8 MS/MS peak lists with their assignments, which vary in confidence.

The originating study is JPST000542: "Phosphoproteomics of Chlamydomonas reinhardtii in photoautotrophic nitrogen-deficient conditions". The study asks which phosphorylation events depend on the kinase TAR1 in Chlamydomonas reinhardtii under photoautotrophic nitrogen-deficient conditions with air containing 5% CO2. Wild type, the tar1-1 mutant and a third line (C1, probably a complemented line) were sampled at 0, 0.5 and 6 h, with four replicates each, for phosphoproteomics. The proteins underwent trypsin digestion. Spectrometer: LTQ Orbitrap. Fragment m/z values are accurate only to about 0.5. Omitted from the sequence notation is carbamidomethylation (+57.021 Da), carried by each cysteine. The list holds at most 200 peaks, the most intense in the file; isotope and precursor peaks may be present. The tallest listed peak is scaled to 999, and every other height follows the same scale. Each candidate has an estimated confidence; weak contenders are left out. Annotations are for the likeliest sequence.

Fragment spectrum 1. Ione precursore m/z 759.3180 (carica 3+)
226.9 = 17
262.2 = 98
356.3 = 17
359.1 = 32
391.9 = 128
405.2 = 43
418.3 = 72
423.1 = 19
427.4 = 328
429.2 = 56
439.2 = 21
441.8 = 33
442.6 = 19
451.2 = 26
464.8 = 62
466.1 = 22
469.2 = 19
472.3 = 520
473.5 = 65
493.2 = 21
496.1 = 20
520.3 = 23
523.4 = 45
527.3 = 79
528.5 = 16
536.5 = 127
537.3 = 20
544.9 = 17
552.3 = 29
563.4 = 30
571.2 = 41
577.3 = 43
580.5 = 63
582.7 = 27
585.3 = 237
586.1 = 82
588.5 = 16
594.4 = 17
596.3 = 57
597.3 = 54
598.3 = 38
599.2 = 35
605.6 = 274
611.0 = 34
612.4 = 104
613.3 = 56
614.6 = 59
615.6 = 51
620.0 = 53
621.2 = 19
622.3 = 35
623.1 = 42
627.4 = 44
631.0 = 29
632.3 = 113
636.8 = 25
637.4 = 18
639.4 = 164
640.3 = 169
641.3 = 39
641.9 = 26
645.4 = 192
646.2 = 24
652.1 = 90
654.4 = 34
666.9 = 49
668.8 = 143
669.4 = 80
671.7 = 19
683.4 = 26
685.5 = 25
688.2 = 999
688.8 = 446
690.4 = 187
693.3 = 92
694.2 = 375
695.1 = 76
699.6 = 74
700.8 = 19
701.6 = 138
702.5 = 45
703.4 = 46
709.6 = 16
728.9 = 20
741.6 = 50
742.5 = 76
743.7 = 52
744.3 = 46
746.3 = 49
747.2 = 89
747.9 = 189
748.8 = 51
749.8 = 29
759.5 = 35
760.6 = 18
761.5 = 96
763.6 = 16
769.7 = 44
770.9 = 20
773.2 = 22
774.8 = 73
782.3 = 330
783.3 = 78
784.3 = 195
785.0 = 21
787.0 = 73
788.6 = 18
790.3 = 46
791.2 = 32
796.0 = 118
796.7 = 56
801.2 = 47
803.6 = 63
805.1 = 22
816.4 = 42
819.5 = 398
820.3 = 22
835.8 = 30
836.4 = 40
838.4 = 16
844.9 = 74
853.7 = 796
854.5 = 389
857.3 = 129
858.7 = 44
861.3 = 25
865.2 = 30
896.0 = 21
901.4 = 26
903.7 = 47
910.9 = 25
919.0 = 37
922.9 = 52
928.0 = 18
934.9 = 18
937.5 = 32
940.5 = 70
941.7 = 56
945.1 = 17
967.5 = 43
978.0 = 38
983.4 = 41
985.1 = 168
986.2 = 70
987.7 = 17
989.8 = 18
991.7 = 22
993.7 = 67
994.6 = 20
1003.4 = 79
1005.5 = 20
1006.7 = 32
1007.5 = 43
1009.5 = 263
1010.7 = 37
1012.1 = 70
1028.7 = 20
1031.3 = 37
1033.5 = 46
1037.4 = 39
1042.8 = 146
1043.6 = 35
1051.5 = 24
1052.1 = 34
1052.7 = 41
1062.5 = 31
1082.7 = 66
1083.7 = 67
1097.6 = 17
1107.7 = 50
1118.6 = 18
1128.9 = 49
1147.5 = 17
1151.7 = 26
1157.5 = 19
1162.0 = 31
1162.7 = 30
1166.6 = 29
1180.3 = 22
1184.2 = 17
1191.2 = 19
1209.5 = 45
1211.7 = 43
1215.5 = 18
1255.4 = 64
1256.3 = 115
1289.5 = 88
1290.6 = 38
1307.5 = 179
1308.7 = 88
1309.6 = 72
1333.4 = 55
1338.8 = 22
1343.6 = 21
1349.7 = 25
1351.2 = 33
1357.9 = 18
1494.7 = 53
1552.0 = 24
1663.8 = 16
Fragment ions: [(391.9, "b8 2+"), (427.4, "b9 2+"), (472.3, "y4"), (473.5, "y4 M+1"), (536.5, "y11-H3PO4 2+"), (585.3, "y11 2+"), (612.4, "y6-H3PO4"), (639.4, "y5"), (640.3, "b6"), (641.3, "b6 M+1"), (668.8, "y12 2+"), (693.3, "b7-H2O or y6-NH3"), (694.2, "b7-NH3"), (695.1, "b7-NH3 M+1"), (747.9, "y14 2+"), (782.3, "b8"), (819.5, "b17 2+"), (857.3, "y7"), (940.5, "b10"), (1009.5, "b11-H3PO4"), (1042.8, "b21-H2O 2+ or b21-NH3 2+")]
Best candidate: RGEEPAAAASS(+79.97)PSGAM(+15.99)AS(+79.97)PSLR (strong, 90%)
Calculated monoisotopic mass: 2274.9341 Da | Bond coverage: 8 of 21

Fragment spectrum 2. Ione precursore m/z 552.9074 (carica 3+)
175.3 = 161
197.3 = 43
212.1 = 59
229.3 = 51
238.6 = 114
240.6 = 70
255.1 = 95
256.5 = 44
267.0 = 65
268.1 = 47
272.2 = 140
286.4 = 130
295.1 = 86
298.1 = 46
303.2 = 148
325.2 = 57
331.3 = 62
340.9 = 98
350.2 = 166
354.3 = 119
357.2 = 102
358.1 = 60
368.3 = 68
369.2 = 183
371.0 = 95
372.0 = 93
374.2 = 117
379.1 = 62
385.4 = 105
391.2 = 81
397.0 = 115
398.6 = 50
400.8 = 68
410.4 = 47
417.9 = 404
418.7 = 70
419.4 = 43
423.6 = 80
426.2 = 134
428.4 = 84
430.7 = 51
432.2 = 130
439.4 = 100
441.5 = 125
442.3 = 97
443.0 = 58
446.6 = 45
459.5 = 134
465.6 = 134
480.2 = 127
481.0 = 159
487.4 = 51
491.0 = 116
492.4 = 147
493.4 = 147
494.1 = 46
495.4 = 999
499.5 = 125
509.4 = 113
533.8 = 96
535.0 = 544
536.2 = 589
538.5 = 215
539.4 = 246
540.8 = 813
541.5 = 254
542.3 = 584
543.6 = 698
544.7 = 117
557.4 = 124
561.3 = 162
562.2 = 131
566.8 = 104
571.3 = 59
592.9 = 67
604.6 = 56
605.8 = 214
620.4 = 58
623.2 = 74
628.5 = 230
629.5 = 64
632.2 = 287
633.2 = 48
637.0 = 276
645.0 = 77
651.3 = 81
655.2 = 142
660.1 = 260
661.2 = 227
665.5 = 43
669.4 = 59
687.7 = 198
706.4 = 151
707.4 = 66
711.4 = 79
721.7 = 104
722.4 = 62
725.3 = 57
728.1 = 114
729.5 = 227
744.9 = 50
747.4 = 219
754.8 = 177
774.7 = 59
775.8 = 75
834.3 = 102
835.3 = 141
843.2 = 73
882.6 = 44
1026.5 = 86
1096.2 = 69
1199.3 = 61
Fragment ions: [(175.3, "y1"), (303.2, "y2"), (385.4, "b4"), (417.9, "y7 2+"), (432.2, "y3"), (539.4, "b6-H2O"), (557.4, "b6"), (561.3, "y4"), (632.2, "y5"), (633.2, "y5 M+1"), (637.0, "y11 2+"), (747.4, "y6"), (834.3, "y7")]
Best candidate: VDAVATS(+79.97)VSDAEEQR (strong, 95%)
Calculated monoisotopic mass: 1655.7040 Da | Bond coverage: 9 of 14

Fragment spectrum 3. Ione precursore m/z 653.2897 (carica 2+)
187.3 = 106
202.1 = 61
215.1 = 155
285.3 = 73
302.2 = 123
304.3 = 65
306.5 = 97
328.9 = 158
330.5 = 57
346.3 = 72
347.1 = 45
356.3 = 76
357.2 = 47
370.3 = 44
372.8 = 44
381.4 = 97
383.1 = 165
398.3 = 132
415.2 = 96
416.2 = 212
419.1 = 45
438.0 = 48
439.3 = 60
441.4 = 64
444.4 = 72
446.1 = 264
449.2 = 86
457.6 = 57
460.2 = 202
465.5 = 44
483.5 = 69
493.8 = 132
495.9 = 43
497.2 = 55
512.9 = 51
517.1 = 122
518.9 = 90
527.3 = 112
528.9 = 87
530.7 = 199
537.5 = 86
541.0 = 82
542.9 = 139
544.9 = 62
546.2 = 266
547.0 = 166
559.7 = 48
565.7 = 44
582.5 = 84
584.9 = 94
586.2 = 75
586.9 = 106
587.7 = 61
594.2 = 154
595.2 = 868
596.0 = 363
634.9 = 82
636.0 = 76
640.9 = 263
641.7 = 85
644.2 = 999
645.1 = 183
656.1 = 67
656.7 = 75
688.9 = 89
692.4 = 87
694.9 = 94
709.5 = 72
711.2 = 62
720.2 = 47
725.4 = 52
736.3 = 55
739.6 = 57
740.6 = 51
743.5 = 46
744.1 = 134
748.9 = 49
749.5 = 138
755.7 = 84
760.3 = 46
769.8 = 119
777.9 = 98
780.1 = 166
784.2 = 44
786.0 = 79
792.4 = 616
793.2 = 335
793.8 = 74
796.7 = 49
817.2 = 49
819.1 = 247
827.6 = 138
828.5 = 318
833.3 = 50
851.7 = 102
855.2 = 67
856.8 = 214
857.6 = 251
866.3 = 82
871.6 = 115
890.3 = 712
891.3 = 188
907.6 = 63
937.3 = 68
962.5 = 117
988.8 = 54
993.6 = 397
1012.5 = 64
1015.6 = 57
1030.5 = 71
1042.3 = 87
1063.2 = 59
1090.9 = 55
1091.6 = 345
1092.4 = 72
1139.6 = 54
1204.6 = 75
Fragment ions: [(187.3, "a2"), (215.1, "b2"), (302.2, "b3"), (398.3, "b4-H2O"), (416.2, "b4"), (546.2, "y10 2+"), (594.2, "y6-H3PO4"), (644.2, "prec-H2O 2+"), (692.4, "y6"), (792.4, "y8-H3PO4"), (828.5, "b9-NH3"), (890.3, "y8"), (891.3, "y8 M+1"), (993.6, "y10-H3PO4"), (1012.5, "b10"), (1091.6, "y10"), (1092.4, "y10 M+1"), (1204.6, "y11")]
Best candidate: TLSNPTGSSS(+79.97)FK (very weak, 35%); alternatively TLSNPTGSS(+79.97)SFK (very weak, 30%); alternatively TLSNPTGS(+79.97)SSFK (very weak, 30%)
The peaks do not settle the modification site.

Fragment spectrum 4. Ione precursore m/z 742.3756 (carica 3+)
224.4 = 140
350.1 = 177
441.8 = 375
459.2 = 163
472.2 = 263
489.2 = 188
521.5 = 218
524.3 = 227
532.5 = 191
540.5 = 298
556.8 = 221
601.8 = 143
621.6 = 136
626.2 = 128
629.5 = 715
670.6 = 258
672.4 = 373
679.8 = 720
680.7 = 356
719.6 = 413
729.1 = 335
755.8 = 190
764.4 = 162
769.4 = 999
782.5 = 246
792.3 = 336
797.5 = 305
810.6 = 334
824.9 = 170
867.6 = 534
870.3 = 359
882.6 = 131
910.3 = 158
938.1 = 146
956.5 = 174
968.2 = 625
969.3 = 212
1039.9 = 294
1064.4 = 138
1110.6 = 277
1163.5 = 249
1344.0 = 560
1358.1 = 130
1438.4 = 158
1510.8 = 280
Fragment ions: [(350.1, "y6 2+"), (441.8, "y8 2+"), (524.3, "b10-H2O 2+"), (629.5, "y11 2+"), (672.4, "b12 2+"), (679.8, "y12 2+ or b13-H3PO4 2+"), (729.1, "b13 2+"), (769.4, "y7"), (782.5, "a7"), (810.6, "b7"), (867.6, "b8"), (882.6, "y8"), (1039.9, "b19 2+"), (1163.5, "b11-NH3")]
Best candidate: (-17.03)-QLAFS(+79.97)TVGTPDYIAPEVLLK (moderate, 70%); alternatively (-17.03)-QLAFST(+79.97)VGTPDYIAPEVLLK (very weak, 15%); alternatively other (very weak, 15%)
The peaks do not settle the modification site.

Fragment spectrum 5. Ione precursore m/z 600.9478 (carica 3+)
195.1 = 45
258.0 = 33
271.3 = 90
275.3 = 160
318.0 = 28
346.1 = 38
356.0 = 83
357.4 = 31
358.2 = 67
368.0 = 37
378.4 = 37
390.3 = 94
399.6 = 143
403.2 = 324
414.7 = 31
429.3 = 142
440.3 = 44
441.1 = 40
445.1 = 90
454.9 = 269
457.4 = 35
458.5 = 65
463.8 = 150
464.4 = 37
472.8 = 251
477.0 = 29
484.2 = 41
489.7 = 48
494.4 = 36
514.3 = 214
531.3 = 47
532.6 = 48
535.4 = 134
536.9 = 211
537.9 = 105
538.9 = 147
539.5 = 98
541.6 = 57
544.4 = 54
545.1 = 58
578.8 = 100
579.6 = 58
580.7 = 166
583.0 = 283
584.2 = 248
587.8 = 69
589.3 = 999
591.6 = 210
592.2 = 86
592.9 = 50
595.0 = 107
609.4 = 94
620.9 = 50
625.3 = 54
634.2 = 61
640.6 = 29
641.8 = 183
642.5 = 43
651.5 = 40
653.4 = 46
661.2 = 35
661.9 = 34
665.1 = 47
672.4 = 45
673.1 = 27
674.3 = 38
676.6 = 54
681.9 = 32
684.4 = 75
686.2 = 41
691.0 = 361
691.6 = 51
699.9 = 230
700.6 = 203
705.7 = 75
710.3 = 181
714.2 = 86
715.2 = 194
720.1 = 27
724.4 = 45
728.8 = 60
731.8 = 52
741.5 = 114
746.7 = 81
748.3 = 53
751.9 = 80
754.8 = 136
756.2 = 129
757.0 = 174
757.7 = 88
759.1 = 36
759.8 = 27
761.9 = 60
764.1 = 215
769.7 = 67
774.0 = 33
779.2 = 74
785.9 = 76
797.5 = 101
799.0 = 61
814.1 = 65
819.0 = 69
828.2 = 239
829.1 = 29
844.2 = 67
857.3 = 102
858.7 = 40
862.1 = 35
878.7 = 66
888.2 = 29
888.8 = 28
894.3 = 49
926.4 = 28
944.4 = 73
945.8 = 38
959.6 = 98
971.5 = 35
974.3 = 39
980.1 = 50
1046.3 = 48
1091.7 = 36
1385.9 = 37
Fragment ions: [(275.3, "y2"), (346.1, "y3"), (356.0, "b8 2+"), (390.3, "b9-H2O 2+"), (399.6, "b9 2+"), (403.2, "y4"), (429.3, "y8 2+"), (463.8, "b10-H2O 2+"), (472.8, "b10 2+"), (514.3, "b11-H2O 2+"), (589.3, "y6"), (592.2, "b7-NH3"), (595.0, "prec-H2O 3+"), (609.4, "b7"), (653.4, "y12 2+"), (691.0, "b14-H2O 2+"), (699.9, "b14 2+"), (710.3, "b8"), (754.8, "b16-H2O 2+"), (756.2, "y7"), (757.0, "y15-H2O 2+"), (764.1, "b16 2+"), (797.5, "b9"), (828.2, "b17 2+"), (857.3, "y8"), (944.4, "b10")]
Best candidate: GGRPGALTSM(+15.99)TS(+79.97)SVGAQK (weak, 40%); alternatively GGRPGALTSM(+15.99)T(+79.97)SSVGAQK (weak, 40%); alternatively GGRPGALTSM(+15.99)TSS(+79.97)VGAQK (very weak, 15%)
The peaks do not settle the modification site.

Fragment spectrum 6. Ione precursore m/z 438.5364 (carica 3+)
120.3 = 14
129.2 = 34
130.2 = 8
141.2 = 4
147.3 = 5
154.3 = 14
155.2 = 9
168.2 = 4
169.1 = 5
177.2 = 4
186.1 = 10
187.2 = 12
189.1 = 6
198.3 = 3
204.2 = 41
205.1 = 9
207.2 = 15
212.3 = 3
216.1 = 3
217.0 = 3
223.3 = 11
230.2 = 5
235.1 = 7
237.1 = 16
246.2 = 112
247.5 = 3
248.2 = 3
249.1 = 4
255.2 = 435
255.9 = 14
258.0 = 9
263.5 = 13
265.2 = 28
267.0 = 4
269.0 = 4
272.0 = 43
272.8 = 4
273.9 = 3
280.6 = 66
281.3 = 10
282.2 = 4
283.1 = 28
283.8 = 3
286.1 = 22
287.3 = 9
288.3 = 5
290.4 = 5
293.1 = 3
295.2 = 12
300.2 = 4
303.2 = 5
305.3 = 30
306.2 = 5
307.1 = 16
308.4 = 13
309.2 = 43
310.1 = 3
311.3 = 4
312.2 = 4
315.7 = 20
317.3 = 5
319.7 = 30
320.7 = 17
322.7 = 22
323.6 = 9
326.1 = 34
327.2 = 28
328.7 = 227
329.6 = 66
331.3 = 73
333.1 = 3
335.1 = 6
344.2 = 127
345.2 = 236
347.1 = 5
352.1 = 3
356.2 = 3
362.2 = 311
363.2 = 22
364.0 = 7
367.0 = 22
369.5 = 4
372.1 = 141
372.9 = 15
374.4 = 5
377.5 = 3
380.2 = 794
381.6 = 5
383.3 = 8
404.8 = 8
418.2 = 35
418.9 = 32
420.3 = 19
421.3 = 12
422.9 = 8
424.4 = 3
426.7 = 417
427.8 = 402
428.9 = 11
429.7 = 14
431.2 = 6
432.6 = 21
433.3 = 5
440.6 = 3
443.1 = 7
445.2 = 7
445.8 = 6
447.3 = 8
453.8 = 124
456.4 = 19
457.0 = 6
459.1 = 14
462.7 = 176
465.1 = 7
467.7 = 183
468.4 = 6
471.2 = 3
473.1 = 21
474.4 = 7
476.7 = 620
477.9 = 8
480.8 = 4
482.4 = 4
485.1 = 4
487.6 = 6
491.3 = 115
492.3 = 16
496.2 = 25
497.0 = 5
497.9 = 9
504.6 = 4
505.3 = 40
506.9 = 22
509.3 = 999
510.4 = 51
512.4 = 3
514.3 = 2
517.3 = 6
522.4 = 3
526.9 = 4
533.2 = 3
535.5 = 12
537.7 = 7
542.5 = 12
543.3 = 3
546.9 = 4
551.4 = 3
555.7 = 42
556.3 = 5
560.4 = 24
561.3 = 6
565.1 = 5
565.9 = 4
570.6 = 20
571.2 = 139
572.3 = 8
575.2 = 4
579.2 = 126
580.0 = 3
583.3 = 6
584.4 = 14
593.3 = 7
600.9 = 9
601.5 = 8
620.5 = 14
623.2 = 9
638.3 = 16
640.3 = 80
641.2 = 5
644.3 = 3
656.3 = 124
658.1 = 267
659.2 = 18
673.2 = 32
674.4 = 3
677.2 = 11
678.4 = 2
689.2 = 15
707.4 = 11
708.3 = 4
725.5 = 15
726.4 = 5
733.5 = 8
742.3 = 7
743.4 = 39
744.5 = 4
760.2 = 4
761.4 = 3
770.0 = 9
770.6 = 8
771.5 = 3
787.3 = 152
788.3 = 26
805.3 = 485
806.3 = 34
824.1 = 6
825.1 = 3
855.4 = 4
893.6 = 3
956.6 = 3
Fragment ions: [(204.2, "y2"), (255.2, "y5 2+"), (280.6, "b6-H3PO4 2+"), (286.1, "b5 2+"), (326.1, "b4-H3PO4"), (328.7, "y6 2+"), (344.2, "y4-H2O"), (345.2, "y4-NH3"), (362.2, "y4"), (367.0, "b3"), (372.1, "y7 2+"), (467.7, "b8-H2O 2+"), (473.1, "b5-H3PO4"), (476.7, "b8 2+"), (491.3, "y5-H2O"), (492.3, "y5-H2O M+1"), (496.2, "b9-H2O 2+"), (505.3, "b9 2+"), (506.9, "b10-H3PO4 2+"), (509.3, "y5"), (510.4, "y5 M+1"), (571.2, "b5"), (572.3, "b5 M+1"), (640.3, "b6-H2O"), (641.2, "b6-H2O M+1"), (656.3, "y6"), (658.1, "b6"), (659.2, "b6 M+1"), (743.4, "y7"), (744.5, "y7 M+1"), (787.3, "b7-H2O"), (805.3, "b7"), (806.3, "b7 M+1")]
Best candidate: KGT(+79.97)GFSFFGTGK (very strong, 99%)
Calculated monoisotopic mass: 1312.5853 Da | Bond coverage: 7 of 11

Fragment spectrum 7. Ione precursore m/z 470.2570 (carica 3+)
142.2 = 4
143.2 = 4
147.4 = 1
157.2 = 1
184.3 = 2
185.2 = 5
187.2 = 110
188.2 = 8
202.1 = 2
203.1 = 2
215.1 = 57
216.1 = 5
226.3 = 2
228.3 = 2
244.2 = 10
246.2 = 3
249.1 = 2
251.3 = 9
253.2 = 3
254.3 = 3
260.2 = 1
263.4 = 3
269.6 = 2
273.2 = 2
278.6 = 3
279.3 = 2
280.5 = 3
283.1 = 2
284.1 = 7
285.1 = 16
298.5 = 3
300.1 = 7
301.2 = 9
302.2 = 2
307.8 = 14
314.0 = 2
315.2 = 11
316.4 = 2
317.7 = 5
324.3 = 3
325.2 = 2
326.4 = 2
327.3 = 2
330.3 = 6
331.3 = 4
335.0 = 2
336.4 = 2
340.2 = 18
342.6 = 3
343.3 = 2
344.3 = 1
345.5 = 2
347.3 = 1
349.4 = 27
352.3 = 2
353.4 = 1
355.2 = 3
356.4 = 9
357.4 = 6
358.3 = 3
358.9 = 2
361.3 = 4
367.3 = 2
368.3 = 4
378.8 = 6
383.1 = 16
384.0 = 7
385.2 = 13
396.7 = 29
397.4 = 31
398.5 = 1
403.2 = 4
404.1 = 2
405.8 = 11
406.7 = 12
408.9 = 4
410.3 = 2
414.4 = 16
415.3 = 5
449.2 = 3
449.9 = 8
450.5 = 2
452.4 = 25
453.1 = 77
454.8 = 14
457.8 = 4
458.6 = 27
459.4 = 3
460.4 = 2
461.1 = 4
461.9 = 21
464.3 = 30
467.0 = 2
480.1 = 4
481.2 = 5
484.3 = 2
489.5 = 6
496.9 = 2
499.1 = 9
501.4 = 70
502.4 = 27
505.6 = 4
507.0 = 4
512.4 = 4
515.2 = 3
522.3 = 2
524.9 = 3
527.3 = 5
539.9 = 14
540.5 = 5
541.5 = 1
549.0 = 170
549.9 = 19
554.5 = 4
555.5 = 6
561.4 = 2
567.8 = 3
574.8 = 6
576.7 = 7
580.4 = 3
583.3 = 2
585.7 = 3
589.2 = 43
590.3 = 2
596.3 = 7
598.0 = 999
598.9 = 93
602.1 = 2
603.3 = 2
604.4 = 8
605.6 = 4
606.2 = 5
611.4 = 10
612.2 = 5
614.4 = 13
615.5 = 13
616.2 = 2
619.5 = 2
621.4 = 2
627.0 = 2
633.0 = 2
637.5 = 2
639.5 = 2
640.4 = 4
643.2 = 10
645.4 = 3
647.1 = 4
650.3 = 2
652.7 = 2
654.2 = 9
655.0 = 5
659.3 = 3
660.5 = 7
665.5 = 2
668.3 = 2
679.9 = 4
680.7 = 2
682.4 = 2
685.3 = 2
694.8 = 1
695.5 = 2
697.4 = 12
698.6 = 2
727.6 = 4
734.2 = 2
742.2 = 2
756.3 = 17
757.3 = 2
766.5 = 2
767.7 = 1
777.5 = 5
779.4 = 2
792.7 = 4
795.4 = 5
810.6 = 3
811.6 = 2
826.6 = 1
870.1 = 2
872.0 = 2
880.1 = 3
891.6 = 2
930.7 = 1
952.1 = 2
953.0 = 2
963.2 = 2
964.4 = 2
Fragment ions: [(187.2, "a2"), (215.1, "b2"), (349.4, "b7-H3PO4 2+"), (397.4, "y4-NH3"), (398.5, "y4-NH3 M+1"), (464.3, "prec-H2O 3+"), (501.4, "y5"), (502.4, "y5 M+1"), (549.0, "y11-H3PO4 2+"), (598.0, "y11 2+")]
Best candidate: TLSRGS(+79.97)ILSVAPK (moderate, 75%); alternatively TLS(+79.97)RGSILSVAPK (very weak, 25%)
The peaks do not settle the modification site.

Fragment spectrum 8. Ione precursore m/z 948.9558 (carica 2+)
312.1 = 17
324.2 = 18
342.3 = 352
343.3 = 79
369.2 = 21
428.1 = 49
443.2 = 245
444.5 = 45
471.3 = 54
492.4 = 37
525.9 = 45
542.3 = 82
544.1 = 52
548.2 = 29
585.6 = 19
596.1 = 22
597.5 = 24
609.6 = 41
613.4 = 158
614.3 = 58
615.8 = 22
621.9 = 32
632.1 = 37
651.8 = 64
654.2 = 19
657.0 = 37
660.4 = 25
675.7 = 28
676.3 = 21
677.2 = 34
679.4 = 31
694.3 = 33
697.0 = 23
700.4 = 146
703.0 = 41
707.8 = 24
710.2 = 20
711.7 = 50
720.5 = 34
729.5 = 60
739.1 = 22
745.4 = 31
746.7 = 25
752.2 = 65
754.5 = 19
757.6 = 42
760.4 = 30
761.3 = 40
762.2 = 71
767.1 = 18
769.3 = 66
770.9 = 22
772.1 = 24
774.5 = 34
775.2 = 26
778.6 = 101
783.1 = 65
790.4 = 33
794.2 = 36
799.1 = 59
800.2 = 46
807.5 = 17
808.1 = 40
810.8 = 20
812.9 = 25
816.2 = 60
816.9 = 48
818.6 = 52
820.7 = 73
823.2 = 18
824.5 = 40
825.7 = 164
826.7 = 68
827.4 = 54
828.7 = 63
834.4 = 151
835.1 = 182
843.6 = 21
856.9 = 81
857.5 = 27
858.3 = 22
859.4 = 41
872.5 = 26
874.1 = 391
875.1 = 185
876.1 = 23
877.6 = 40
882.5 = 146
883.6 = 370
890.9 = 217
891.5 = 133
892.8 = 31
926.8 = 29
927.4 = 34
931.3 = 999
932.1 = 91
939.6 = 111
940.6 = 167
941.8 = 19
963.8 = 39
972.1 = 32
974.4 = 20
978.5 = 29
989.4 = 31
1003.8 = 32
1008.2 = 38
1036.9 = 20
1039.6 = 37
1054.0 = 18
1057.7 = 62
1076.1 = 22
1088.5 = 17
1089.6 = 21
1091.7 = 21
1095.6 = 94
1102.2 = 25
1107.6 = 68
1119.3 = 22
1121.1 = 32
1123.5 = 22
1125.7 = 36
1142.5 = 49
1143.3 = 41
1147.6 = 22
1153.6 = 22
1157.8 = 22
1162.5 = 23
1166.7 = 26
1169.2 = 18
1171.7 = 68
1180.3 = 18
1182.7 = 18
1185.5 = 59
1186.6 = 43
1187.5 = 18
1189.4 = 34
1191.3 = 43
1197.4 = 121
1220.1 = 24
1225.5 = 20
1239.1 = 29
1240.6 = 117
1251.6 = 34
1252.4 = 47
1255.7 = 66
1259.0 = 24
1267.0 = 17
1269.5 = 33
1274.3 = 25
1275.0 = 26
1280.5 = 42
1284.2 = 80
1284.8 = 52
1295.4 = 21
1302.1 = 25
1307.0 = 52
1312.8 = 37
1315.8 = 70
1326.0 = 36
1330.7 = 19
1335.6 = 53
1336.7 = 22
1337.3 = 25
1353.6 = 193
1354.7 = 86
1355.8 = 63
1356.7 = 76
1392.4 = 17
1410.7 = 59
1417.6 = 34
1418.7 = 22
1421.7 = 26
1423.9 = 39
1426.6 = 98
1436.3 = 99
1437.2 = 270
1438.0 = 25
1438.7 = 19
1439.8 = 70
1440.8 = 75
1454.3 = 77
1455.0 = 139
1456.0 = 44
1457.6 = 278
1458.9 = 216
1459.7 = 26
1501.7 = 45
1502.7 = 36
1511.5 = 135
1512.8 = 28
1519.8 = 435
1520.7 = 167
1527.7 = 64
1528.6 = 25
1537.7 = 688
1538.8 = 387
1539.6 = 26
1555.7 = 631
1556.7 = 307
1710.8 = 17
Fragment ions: [(324.2, "y3-H2O"), (342.3, "y3 or a3"), (443.2, "y4 or a4"), (471.3, "b4"), (542.3, "b5"), (613.4, "b6"), (614.3, "b6 M+1"), (700.4, "b7"), (834.4, "b17-H3PO4 2+"), (883.6, "b17 2+"), (1107.6, "b11-H2O"), (1123.5, "y10-NH3"), (1142.5, "b12-H3PO4"), (1240.6, "b12"), (1255.7, "b13-H3PO4"), (1335.6, "b13-H2O"), (1336.7, "b13-H2O M+1"), (1353.6, "b13"), (1354.7, "b13 M+1"), (1356.7, "b14-H3PO4"), (1426.6, "y14"), (1457.6, "b15-H3PO4"), (1537.7, "b15-H2O"), (1538.8, "b15-H2O M+1"), (1555.7, "b15"), (1556.7, "b15 M+1")]
Best candidate: RNVTAASGS(+79.97)NSDLTTPLL (strong, 85%); alternatively RNVTAASGSNS(+79.97)DLTTPLL (very weak, 15%)
The peaks do not settle the modification site.
Calculated monoisotopic mass: 1895.8990 Da | Bond coverage: 8 of 17